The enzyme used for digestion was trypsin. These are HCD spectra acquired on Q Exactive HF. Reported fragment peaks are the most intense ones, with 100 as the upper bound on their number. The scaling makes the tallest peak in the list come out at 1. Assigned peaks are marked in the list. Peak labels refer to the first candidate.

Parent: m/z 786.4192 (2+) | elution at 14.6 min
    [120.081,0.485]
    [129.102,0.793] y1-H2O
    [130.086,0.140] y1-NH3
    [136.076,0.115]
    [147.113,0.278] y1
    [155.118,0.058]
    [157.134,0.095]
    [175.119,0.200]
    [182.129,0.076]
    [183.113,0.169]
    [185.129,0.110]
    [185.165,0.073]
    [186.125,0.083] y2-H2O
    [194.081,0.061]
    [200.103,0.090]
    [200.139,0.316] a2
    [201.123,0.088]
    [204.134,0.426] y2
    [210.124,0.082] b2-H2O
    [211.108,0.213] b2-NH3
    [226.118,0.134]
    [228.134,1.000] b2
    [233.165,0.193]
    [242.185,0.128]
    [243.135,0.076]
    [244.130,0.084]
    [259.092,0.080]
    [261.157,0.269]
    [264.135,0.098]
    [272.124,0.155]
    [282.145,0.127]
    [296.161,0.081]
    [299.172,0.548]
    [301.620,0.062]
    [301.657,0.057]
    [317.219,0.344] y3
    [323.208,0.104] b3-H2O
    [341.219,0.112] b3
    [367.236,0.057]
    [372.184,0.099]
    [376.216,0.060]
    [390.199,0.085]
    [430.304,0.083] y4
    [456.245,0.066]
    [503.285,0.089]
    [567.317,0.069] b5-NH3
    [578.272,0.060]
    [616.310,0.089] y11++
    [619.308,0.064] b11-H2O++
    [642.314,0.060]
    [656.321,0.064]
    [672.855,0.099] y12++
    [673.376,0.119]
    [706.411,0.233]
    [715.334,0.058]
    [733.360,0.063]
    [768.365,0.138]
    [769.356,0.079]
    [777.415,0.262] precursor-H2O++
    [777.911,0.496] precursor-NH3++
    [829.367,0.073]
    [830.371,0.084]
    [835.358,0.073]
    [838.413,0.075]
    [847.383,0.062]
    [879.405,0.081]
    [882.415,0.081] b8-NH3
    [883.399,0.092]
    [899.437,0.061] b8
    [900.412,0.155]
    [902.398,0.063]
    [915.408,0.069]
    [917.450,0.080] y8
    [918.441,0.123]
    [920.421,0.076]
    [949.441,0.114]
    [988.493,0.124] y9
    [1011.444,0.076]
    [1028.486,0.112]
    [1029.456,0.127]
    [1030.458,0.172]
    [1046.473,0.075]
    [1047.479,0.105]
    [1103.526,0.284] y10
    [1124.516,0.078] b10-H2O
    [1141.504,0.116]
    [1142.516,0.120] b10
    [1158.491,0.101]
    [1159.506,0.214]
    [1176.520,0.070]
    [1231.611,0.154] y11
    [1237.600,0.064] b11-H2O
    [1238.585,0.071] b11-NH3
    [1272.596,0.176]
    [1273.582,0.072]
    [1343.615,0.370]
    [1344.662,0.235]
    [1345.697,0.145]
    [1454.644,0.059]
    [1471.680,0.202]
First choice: QVLKDAEDNEILGK
Reliability: confident
Competing matches: none in contention
Formula: C67H114N18O25
Monoisotopic mass: 1570.8203 Da
Precursor mass error: +2.3 ppm